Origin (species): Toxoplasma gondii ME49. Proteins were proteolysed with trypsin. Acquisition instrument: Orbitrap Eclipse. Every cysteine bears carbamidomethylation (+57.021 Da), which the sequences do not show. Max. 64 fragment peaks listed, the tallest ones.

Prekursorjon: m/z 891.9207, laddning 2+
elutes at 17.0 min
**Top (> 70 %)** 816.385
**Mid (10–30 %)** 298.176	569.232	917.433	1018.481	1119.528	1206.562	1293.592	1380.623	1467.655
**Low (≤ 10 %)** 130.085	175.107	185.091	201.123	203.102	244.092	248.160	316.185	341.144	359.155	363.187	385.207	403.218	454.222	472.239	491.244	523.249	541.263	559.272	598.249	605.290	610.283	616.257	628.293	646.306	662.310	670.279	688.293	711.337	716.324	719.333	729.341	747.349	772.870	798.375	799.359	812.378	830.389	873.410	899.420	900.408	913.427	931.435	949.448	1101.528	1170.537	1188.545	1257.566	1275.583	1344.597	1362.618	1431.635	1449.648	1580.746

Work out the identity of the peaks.
816.39 y8; 917.43 y9; 1018.48 y10; 1206.56 y12; 1119.53 y11; 1293.59 y13; 1467.66 y15; 1380.62 y14; 298.18 b3-H2O; 569.23 PGGNQD internal; 185.09 b2-H2O; 203.10 b2; 799.36 y8-NH3; 719.33 y7; 798.38 y8-H2O; 403.22 b4; 248.16 y2; 175.11 a2; 662.31 y6; 385.21 b4-H2O; 605.29 y5; 747.35 b8-H2O; 201.12 LS internal; 491.24 y4; 949.45 b10-H2O; 130.09 y1-NH3; 316.19 b3; 363.19 y3; 899.42 y9-H2O; 646.31 b7-H2O; 472.24 b5-H2O; 1188.55 y12-H2O; 559.27 b6-H2O; 1580.75 y16; 1362.62 y14-H2O; 1449.65 y15-H2O; 244.09 QD internal; 900.41 y9-NH3

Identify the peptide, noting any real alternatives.
TTLSSSSTTTPGGNQDTK, 0.99

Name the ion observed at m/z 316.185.
You are looking at b3 at m/z 316.185, which corresponds to the first 3 residues (TTL), charge 1+.